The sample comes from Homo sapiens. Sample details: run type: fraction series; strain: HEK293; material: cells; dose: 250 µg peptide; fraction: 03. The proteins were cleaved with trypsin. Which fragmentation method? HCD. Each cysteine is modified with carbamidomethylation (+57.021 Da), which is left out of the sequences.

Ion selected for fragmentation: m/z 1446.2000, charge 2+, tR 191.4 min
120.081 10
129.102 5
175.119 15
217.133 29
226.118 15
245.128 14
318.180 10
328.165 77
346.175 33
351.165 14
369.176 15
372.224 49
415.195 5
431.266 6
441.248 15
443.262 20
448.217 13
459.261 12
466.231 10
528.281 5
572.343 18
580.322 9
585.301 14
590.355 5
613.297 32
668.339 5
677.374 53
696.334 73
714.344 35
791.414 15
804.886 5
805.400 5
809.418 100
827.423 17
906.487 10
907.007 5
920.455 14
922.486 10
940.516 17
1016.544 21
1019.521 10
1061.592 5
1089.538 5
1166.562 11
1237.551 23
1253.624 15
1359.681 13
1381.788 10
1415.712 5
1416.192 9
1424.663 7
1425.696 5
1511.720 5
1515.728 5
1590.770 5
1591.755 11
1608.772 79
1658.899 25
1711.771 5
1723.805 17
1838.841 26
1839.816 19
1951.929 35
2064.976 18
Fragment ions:
- Imm-F, 120.081
- y1-18, 129.102
- internal PF-28, 217.133
- internal PQ, 226.118
- internal PF, 245.128
- internal PFT-18, 328.165
- internal PFT, 346.175
- b4-18, 351.165
- b4, 369.176
- y3, 372.224
- y4, 443.262
- b5-18, 448.217
- internal PFTL, 459.261
- b5, 466.231
- internal PFTLI, 572.343
- y5, 580.322
- a6, 585.301
- b6, 613.297
- y6, 677.374
- b7-18, 696.334
- b7, 714.344
- y7, 791.414
- y15(2+), 804.886
- b8-18, 809.418
- b8, 827.423
- y8, 920.455
- b9-18, 922.486
- b9, 940.516
- y9, 1019.521
- y20(2+), 1089.538
- y11, 1253.624
- y14, 1511.720
- y15-18, 1590.770
- y15-17, 1591.755
- y15, 1608.772
- y16, 1723.805
- y17, 1838.841
- y18, 1951.929
- y19, 2064.976
Best match: (pyro)-QVASPFTLIIDDPSGNSFVENPHAPQK
Reliability: very likely
Mods: cyclisation to pyroglutamate on the N-terminus | Share of listed intensity explained: 79% | Bonds covered: 18 of 26 | Protein: Zinc finger protein ZPR1 (ZPR1, O75312) | Protein's organism: Homo sapiens | Observed mass: 2890.385 Da